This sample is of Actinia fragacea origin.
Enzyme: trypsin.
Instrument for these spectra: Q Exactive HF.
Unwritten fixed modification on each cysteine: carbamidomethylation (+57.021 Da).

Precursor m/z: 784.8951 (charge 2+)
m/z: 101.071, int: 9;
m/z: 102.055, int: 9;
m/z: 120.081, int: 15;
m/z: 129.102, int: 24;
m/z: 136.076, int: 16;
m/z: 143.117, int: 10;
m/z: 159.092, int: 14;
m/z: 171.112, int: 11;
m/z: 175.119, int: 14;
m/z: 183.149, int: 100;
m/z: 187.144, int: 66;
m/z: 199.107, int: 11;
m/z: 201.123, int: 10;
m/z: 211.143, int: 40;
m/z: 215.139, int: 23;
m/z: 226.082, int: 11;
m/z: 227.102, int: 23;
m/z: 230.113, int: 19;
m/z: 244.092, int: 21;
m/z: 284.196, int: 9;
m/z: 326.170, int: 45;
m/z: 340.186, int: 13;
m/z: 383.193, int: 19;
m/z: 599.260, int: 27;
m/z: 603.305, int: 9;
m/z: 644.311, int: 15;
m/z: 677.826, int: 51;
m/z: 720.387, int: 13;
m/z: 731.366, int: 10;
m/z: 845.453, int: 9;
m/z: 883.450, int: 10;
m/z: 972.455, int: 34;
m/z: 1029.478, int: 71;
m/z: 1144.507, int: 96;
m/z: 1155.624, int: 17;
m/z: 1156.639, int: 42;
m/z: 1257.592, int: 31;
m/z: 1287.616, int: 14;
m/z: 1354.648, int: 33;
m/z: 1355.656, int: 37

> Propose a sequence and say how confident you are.
TIPLDGPYLCYTR (confident)

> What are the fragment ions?
  183.15 internal-IP-CO
  1144.51 y9
  1029.48 y8
  187.14 a2
  677.83 y11^2+
  326.17 internal-PLD
  211.14 internal-IP
  1355.66 y11 iso1
  972.46 y7
  1354.65 y11
  1257.59 y10
  599.26 y4
  215.14 b2
  383.19 internal-PLDG
  136.08 immonium Y
  175.12 y1
  284.20 a3

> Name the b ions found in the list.
b2.

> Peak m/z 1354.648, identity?
The ion at m/z 1354.648 is y11, corresponding to the last 11 residues (PLDGPYLCYTR), charge 1+.

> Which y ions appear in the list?
y1, y4, y7, y8, y9, y10 and y11.

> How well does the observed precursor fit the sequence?
Against the calculated m/z of 784.8925, the error is +3.3 ppm.